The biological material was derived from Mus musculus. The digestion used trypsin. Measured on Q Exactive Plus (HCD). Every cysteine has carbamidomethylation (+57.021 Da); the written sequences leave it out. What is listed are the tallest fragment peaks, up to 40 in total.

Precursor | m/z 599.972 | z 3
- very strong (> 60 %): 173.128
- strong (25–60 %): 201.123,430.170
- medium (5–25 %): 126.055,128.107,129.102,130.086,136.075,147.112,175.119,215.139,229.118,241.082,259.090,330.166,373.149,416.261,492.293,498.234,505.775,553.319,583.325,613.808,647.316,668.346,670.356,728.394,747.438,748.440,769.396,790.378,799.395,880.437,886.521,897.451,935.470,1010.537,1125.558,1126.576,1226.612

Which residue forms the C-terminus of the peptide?
R, arginine.

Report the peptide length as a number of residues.
A total of 15 residues.

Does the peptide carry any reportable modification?
Negative.

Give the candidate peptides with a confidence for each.
TVEELTDLQTDHQLR
Estimated confidence: 99%

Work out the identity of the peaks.
a2 at 173.128, b2 at 201.123, y6 at 769.396, y7 at 897.451, y4 at 553.319, y1 at 175.119, y10²⁺ at 613.808, internal EE at 259.090, y10 at 1226.612, y8 at 1010.537, y9 at 1125.558, internal LT at 215.139, y5 at 668.346, b3 at 330.166, y11²⁺ at 670.356, y13²⁺ at 799.395, y8²⁺ at 505.775, y7-NH3 at 880.437, internal EE-H2O at 241.082, y3 at 416.261, internal VE at 229.118

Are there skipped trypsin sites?
It has none.

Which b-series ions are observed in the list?
b2 and b3.

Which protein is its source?
Cilia- and flagella-associated protein 418 (Cfap418, Q3UJP5), residues 189 to 203.